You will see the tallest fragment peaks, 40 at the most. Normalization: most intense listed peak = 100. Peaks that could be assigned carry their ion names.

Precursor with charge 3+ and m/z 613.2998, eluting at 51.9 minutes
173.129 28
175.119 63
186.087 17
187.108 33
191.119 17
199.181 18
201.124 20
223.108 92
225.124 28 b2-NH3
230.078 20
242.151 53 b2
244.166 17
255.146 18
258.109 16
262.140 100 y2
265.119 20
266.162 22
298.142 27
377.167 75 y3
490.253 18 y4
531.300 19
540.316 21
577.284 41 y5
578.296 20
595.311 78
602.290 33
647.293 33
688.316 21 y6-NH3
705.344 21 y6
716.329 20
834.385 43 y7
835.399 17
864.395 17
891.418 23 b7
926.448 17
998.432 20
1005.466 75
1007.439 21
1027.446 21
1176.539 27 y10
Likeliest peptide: LQEYKDNIEQSLN(deam)DK
Certainty: 0.99
Mods: deamidation on N13 | Chemical formula: C78H124N20O31 | Theoretical neutral mass: 1836.8741 Da | Intensity explained: 35% | Bond coverage: 9 of 14 | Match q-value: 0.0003 | From protein: Receptor expression-enhancing protein (693111, A0A8R2GDG7) | Position in protein: 5-19 | Observed mass: 1836.878 Da | Order not fixed by the main ion series: L1-Q2, E3-K5, D6-N7, D14-K15

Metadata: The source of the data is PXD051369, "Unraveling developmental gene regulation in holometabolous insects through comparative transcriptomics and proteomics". Sampled organism(s): Bombyx mori. Sample details: material: whole animal; time: pupa, day 3 post-pupation; stage: pupa. The protein sample was treated with trypsin for digestion. Mass spectrometer: Orbitrap Exploris 480. Fragmentation method: HCD.